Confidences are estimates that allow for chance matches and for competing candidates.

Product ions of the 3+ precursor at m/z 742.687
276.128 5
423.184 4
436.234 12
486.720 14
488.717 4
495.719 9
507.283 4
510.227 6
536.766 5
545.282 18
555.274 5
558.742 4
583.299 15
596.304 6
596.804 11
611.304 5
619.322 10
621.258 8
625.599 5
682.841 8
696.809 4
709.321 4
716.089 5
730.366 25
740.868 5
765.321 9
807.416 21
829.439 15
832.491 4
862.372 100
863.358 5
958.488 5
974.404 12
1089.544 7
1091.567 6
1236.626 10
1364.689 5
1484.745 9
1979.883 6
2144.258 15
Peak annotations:
y8-NH3++: 423.184
y9-H2O++: 486.720
y9++: 495.719
b9-NH3++: 536.766
b9++: 545.282
y5: 621.258
b11++: 682.841
y7: 765.321
b6: 807.416
y8: 862.372
b9: 1089.544
b10: 1236.626
b11: 1364.689
y17: 1979.883
Peptide: VFYHLFPNAFQPGSEMDAR
How sure: high, 90%
Next best: nothing close
Modifications: none
Formula: C103H144N26O28S
Calculated mass: 2225.0364 Da
Bond coverage: 7 of 18
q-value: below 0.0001
Residues whose order the peaks leave open: V1-F2, Y3-F6, P7-A9, G13-S14, E15-R19
Likely co-fragmented peptide: GVADANQVFFGFGR (2+), giving y4 436.234, y5 583.299, y6 730.366, y7 829.439

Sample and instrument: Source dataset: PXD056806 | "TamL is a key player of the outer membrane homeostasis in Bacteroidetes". Source organism: Flavobacterium johnsoniae. Experimental condition: medium: CYE medium. The peptides result from digestion with trypsin. Instrument of acquisition: timsTOF Pro.